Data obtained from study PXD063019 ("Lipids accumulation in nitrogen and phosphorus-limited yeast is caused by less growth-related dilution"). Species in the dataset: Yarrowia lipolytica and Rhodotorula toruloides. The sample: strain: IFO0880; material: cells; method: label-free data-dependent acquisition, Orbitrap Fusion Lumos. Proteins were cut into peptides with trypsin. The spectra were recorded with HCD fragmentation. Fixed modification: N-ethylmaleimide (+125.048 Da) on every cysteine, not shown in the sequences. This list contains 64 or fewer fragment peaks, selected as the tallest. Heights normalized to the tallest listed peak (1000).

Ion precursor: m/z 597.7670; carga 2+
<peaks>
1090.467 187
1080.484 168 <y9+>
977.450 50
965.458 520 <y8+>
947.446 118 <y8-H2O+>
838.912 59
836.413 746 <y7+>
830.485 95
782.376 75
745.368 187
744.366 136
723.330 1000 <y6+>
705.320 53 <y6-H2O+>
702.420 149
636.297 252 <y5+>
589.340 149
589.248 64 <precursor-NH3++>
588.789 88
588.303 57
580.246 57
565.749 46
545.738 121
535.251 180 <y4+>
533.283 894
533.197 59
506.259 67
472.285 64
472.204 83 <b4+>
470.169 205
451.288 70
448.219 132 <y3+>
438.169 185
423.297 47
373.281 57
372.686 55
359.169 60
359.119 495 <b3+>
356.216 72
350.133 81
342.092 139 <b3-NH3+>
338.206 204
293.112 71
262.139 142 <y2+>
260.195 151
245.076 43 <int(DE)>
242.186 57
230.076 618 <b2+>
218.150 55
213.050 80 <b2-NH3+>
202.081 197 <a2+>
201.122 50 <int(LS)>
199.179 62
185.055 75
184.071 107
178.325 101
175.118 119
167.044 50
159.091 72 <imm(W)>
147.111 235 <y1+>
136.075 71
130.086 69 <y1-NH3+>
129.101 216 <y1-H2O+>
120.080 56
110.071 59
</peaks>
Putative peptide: NDELSTSWDK
Assignment confidence: 0.99
Formula: C50H75N13O21
Error: -0.5 ppm
Share of listed intensity explained: 55%
Cleavages seen: 9 of 9
Measured neutral mass: 1193.519 Da
Stretches of unproven order: none